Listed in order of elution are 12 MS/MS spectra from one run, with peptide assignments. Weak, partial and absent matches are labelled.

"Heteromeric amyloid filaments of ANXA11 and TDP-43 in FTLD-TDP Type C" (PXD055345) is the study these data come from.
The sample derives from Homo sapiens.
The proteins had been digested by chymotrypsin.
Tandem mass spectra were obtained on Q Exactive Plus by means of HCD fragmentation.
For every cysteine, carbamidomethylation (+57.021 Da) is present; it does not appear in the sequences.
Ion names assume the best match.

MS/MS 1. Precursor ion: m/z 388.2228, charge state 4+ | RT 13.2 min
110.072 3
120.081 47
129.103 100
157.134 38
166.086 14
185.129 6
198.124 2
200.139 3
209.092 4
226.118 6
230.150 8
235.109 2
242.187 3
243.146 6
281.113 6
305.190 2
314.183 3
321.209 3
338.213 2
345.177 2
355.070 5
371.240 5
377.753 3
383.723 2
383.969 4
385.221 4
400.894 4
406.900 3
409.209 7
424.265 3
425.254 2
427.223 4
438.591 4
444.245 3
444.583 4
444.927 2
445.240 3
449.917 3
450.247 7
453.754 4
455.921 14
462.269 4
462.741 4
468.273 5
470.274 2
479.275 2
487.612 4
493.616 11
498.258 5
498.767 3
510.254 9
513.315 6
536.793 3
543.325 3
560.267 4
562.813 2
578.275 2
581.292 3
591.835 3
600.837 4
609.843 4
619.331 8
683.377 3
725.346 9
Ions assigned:
immonium F	120.081
a2	157.134
y1	166.086
y13^3	455.921
y14^3	493.616
y7	725.346
y4	510.254
y12^2	619.331
internal-TK	230.150
y3	409.209
b2	185.129
internal-KN	243.146
y2	281.113
y10^2	498.258
internal-KNK	371.240
parent-NH3^4	383.969
y8^2	427.223
y9^2	462.741
internal-NKAA	385.221
b14^3	462.269
y5	581.292
internal-KA	200.139
internal-LK	242.187
y13^2	683.377
internal-NKA	314.183
parent-H2O^4	383.723
b6-NH3^2	305.190
internal-TKD	345.177
Possible sequences: {"ALKNKAAKGSATKDF": "near certain, 99%"}
Mods: none | Cleavages seen: 12 of 14 | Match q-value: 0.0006

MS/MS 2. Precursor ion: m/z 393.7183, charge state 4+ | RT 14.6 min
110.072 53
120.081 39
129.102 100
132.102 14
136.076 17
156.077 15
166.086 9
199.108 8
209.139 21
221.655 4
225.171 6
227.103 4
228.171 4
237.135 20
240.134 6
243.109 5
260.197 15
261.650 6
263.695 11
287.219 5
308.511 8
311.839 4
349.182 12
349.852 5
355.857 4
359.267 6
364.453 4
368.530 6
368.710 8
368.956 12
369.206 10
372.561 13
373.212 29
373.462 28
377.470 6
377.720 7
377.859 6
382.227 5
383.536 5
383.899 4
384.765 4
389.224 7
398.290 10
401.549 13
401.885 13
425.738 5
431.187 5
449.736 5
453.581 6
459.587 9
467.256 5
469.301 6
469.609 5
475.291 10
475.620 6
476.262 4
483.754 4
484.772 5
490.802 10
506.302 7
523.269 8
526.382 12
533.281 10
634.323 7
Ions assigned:
immonium H	110.072
a2	209.139
b2	237.135
y2	260.197
y1	132.102
b10^2	533.281
b7^2	368.710
y4	506.302
parent-CH4SO^4 M+1	377.720
parent-CH4SO^4	377.470
y3	359.267
b9-H2O^2	467.256
b8^2	425.738
b10^3	355.857
b9^2	476.262
Possible sequences: {"HVASKRGNTNM[+15.9949]VKL selected as M+1": "near certain, 99%"}
Mods: oxidation on M11 | Cleavages seen: 8 of 13 | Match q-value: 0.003

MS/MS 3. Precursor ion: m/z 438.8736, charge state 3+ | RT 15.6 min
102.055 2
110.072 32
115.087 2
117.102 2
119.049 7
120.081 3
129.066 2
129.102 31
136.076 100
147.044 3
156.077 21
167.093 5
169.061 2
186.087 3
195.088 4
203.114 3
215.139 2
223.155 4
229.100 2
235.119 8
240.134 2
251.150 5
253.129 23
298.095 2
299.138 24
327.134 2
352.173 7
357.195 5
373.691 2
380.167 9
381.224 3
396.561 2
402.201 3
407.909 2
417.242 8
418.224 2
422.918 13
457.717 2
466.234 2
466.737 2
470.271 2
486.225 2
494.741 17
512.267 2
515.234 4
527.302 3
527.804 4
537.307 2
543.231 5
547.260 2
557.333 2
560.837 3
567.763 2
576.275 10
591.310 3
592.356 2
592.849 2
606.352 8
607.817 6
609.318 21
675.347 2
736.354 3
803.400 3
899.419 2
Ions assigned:
immonium Y	136.076
immonium H	110.072
a2	299.138
y2	253.129
y1	156.077
y5	609.318
y9^2	494.741
y10^2	576.275
internal-GQGH	380.167
y2-H2O	235.119
internal-GH-CO	167.093
internal-PMK	357.195
internal-GH	195.088
y3	381.224
y7	803.400
internal-GQ	186.087
y7^2	402.201
y8-NH3^2	457.717
y6^2	373.691
y9-NH3^2	486.225
b2	327.134
y10-NH3^2	567.763
y8^2 M+1	466.737
internal-PM	229.100
y8^2	466.234
y4	512.267
Possible sequences: {"YYGQGHPMKPH": "near certain, 99%"}
Mods: none | Cleavages seen: 10 of 10 | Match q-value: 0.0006

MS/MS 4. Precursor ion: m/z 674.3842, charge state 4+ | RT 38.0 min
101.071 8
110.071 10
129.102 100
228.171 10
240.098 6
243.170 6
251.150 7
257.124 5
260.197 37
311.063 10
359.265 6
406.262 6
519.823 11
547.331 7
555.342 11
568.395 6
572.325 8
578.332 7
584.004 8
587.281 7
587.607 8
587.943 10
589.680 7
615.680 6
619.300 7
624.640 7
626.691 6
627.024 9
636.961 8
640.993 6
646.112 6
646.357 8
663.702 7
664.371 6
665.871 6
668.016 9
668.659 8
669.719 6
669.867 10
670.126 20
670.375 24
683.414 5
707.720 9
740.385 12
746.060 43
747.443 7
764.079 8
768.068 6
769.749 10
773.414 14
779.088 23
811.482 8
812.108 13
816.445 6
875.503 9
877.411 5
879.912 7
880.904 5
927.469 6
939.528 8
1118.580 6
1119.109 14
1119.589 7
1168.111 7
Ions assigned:
b19^3	746.060
y2	260.197
y6-H2O	670.375
b20^3	779.088
y19-NH3^2	1119.109
b21^3	812.108
b10^2	555.342
b9^2	519.823
internal-VK	228.171
parent-NH3^4	669.867
b15^2	875.503
b18^3	707.720
b16^3 M+1	627.024
b14^2	811.482
immonium Q	101.071
b16^2	939.528
b15^3	584.004
b20^2	1168.111
b13^2	747.443
b5	568.395
b16^3	626.691
b19^2	1118.580
y8-NH3	927.469
y3	359.265
b7^2	406.262
y2-NH3	243.170
y7	816.445
b12^2	683.414
internal-QQ	257.124
Possible sequences: {"VLRAKKDNLAKQQQQQQN[+0.9840]DVVKL selected as M+1": "likely, 65%", "VLRAKKDNLAKQQQQQQ[+0.9840]NDVVKL selected as M+1": "long shot, 20%", "something unlisted": "long shot, 15%"}

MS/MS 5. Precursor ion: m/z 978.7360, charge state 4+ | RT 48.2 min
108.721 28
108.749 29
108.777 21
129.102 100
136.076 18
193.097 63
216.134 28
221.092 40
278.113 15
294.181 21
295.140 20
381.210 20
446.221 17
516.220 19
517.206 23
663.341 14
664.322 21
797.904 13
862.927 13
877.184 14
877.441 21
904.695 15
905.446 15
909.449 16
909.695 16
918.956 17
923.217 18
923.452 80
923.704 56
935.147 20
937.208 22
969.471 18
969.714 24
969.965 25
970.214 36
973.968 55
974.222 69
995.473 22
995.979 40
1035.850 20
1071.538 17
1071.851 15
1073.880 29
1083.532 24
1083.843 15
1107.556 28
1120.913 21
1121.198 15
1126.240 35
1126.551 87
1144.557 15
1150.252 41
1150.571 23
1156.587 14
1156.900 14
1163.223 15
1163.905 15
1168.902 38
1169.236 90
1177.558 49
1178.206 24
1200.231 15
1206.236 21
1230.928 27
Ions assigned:
y34^3 M+1	1169.236
parent-NH3^4 M+1	974.222
a2	193.097
parent-NH3^4	973.968
y18^2 M+1	995.979
b2	221.092
y34^3	1168.902
y32^3	1126.240
y20-NH3^2	1107.556
b6-NH3	517.206
y18^2	995.473
y2	294.181
b36^3	1206.236
y3	381.210
y29^3	1035.850
b6-H2O	516.220
immonium Y	136.076
b3	278.113
y21^2	1144.557
y6	663.341
y15^2	797.904
Possible sequences: {"GYGQGAGTLSTDKGESLGIKHEEAPGHRPTTNPNASKF selected as M+2": "very likely, 90%"}
Mods: none | Cleavages seen: 11 of 37 | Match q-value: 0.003

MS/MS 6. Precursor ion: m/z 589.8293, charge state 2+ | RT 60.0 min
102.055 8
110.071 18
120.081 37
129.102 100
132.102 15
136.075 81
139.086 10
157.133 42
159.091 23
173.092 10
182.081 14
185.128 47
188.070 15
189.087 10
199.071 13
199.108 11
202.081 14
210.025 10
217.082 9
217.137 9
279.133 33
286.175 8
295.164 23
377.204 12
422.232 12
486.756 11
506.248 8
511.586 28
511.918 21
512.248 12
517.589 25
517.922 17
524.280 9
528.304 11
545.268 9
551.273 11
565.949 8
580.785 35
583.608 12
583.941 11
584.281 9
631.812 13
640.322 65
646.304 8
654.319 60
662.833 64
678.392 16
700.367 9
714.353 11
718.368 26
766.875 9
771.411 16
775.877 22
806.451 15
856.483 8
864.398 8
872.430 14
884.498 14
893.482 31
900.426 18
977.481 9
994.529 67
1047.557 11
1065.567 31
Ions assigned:
immonium Y	136.075
y8	994.529
b2	185.128
a2	157.133
y7	893.482
y9	1065.567
y2	295.164
b7	771.411
y5	678.392
y1	132.102
y6	806.451
b8	884.498
b7-H2O^2	377.204
b9	1047.557
b9^2	524.280
b3	286.175
Possible sequences: {"IATSQNRIYL": "near certain, 99%"}
Mods: none | Cleavages seen: 8 of 9 | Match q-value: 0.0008

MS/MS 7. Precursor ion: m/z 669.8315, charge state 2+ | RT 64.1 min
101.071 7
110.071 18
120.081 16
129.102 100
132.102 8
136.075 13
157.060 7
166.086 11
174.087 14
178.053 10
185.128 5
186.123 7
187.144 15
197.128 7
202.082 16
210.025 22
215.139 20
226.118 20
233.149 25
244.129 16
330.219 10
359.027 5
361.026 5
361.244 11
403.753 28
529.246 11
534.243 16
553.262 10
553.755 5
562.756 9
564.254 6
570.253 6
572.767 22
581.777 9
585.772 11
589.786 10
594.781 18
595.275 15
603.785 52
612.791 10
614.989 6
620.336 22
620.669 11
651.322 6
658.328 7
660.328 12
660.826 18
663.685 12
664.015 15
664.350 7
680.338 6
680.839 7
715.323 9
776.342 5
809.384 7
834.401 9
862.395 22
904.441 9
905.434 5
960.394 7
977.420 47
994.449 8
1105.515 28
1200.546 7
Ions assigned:
b10^2	603.785
b8	977.420
b9	1105.515
y2	233.149
b7	862.395
y2-H2O	215.139
b10-H2O^2	594.781
parent-H2O^2 M+1	660.826
immonium F	120.081
b2	202.082
b10-NH3^2	595.275
a2	174.087
parent-H2O^2	660.328
b5	529.246
y3	361.244
b9^2	553.262
a7	834.401
b6	715.323
y1	132.102
b8-NH3	960.394
Possible sequences: {"NSGNRWFDKTL selected as M+1": "near certain, 99%"}
Mods: none | Cleavages seen: 7 of 10 | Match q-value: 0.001

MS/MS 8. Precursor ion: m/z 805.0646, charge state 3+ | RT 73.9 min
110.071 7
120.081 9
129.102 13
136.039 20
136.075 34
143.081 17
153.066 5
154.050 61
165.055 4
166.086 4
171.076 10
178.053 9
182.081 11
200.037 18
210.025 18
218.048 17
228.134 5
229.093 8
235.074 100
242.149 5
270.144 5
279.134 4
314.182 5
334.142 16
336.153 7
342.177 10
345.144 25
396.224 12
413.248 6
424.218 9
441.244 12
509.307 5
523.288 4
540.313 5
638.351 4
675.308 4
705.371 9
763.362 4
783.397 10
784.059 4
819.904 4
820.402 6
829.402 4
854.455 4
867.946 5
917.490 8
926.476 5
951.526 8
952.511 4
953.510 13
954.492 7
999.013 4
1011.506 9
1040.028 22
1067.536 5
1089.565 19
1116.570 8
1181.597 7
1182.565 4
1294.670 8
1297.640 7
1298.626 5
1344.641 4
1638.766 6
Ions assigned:
b2	235.074
immonium Y	136.075
y2	345.144
y19^2	1040.028
y20^2	1089.565
b3	334.142
internal-VINN	441.244
y1	182.081
internal-INN	342.177
b15-H2O^2	783.397
b2-CH4SO	171.076
y18^2	1011.506
internal-NN	229.093
y11	1297.640
y14^2 M+1	820.402
b3-CH4SO	270.144
y9-H2O	1067.536
internal-AGI	242.149
internal-NL	228.134
y13^2	763.362
y7	829.402
y14^2	819.904
y10-H2O	1182.565
b7	675.308
Possible sequences: {"SM[+15.9949]VGGNLVINNPDKQKDAGIYY selected as M+1": "very likely, 90%"}
Mods: oxidation on M2 | Cleavages seen: 10 of 21 | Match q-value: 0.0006

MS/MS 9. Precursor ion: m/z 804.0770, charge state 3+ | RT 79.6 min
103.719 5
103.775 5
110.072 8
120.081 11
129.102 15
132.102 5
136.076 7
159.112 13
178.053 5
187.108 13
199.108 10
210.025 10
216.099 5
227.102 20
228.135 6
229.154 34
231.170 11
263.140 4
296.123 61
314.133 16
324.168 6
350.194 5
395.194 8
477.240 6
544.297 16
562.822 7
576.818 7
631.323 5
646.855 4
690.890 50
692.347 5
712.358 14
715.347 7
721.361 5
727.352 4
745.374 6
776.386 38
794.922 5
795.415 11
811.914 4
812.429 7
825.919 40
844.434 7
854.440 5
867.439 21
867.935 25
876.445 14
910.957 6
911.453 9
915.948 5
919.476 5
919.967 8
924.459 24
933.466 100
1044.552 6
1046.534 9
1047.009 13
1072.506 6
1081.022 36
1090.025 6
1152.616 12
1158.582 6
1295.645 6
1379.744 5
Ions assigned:
b17^2	933.466
internal-PES-H2O	296.123
b15^2	825.919
b14^2	776.386
b20-H2O^2	1081.022
b16-NH3^2	867.935
b17-H2O^2	924.459
b16-H2O^2	867.439
internal-PE	227.102
y5	544.297
internal-PES	314.133
b16^2	876.445
b13^2	712.358
internal-VS	187.108
internal-VS-CO	159.112
y2	231.170
internal-PE-CO	199.108
immonium H	110.072
b8	844.434
b11	1158.582
internal-IN	228.135
b20^2	1090.025
b12	1295.645
b7	745.374
b10	1044.552
internal-TN	216.099
b5	631.323
y1	132.102
b7-H2O	727.352
Possible sequences: {"RMITEGGVSINHQQVTNPESVL selected as M+1": "near certain, 99%"}
Mods: none | Cleavages seen: 13 of 21 | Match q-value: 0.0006

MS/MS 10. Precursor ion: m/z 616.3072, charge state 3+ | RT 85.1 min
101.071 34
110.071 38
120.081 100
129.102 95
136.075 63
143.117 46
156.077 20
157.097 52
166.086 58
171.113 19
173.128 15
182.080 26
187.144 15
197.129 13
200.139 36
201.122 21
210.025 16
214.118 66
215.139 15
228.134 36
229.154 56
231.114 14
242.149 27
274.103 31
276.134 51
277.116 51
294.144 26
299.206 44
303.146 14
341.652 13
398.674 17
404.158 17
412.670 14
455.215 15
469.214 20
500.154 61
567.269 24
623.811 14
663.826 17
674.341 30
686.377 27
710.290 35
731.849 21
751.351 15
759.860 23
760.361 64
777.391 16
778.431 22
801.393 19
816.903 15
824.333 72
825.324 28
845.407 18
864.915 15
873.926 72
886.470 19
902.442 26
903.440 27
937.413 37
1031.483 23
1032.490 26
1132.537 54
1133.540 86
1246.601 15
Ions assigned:
immonium F	120.081
a2	129.102
y9 M+1	1133.540
b3	214.118
y13^2 M+1	760.361
y1	166.086
y9	1132.537
b2	157.097
immonium H	110.071
internal-GGL	228.134
internal-GDT	274.103
y5	686.377
y7 M+1	903.440
y7	902.442
y8 M+1	1032.490
y13^2	759.860
y8	1031.483
y6	801.393
y16-NH3^2	864.915
y13-NH3^2	751.351
y2	303.146
Possible sequences: {"VGGLGDTITETDLRNHF selected as M+2": "likely, 80%", "VGGLGDTITETDLRN[+0.9840]HF selected as M+1": "long shot, 10%"}

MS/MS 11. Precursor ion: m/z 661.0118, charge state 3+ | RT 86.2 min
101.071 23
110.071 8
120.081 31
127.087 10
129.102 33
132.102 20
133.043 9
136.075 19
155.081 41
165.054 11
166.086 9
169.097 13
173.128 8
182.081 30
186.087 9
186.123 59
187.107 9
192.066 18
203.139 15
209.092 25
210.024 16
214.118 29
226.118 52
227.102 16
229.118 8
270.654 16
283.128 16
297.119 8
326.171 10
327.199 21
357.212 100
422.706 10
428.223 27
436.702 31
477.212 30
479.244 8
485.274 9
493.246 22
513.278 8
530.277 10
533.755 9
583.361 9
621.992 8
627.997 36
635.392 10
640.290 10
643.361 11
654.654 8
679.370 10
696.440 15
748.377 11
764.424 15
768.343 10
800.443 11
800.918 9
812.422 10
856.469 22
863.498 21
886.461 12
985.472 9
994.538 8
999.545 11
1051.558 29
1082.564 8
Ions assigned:
y4	357.212
a2	186.123
internal-PGA	226.118
b2	214.118
immonium Q	101.071
b7	856.469
b3	327.199
y1	132.102
y2	203.139
b6	696.440
b13^2	748.377
internal-PEVENA	640.290
internal-PEV	326.171
internal-KQIC	530.277
y5	485.274
immonium C(cam)	133.043
b5	583.361
b9	1082.564
Possible sequences: {"NVLKQICPEVENAQPGAL selected as M+1": "near certain, 99%"}
Mods: only the fixed ones | Cleavages seen: 10 of 17 | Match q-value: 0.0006

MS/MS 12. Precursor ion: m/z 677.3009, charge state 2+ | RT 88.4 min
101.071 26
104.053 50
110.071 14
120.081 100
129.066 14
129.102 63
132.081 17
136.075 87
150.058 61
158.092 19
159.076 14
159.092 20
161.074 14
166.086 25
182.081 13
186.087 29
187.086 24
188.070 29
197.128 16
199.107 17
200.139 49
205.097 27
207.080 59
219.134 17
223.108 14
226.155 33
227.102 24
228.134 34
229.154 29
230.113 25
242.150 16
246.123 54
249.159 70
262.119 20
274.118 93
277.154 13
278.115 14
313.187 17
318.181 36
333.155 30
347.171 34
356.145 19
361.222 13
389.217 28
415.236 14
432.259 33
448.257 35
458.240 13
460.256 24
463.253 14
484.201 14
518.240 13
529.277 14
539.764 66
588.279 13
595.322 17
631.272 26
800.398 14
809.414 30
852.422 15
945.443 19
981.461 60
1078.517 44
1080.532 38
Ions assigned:
y1	150.058
y2	207.080
immonium M	104.053
a2	200.139
b2	228.134
immonium Q	101.071
b8	945.443
y3	278.115
b5	588.279
Possible sequences: {"NLTQMTQQMAGM": "very likely, 95%"}
Mods: none | Cleavages seen: 6 of 11 | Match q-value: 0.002